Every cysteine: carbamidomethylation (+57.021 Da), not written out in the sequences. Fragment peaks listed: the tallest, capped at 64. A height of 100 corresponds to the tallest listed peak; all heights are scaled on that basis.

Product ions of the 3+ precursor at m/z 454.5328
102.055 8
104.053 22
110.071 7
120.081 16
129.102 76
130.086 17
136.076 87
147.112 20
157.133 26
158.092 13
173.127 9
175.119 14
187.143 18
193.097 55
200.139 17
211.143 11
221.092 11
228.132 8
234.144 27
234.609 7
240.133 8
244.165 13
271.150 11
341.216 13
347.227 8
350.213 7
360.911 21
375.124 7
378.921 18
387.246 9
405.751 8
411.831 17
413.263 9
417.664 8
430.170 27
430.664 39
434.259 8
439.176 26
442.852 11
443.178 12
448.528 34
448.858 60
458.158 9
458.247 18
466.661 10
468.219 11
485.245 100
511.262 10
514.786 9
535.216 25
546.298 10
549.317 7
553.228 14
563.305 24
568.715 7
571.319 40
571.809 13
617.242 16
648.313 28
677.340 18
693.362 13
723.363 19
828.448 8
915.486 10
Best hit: NRVDYMDVSPK and a calcium ion in place of two protons (+37.947 Da), position not fixed by the fragments (strong)
Source protein: DNA-directed RNA polymerase subunit beta (rpoB, A0ABM5M3Q1)
Location: 606-616
Protein's organism: Bacillus atrophaeus
Fragment ions:
* 147.112 = y(1)
* 244.165 = y(2)
* 439.176 = y(7)^2
* 271.150 = b(2)
* 485.245 = b(4)
* 648.313 = b(5)
* 466.661 = b(7)^2
* 129.102 = y(1)-H2O
* 130.086 = y(1)-NH3
* 430.170 = y(7)-H2O^2
* 430.664 = y(7)-NH3^2
* 468.219 = b(4)-NH3
* 448.528 = precursor-H2O^3
* 448.858 = precursor-NH3^3
* 104.053 = immonium M
* 136.076 = immonium Y

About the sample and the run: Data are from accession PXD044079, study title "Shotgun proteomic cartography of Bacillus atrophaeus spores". This sample is of Bacillus atrophaeus ATCC 9372 origin. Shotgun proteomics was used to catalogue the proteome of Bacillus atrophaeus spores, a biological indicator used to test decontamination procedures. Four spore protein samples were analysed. Sample details: strain: ATCC 9372; material: spores; extract: SDS-PAGE single band, trypsin digest. Enzyme used for proteolysis: trypsin. Recorded on Q Exactive HF.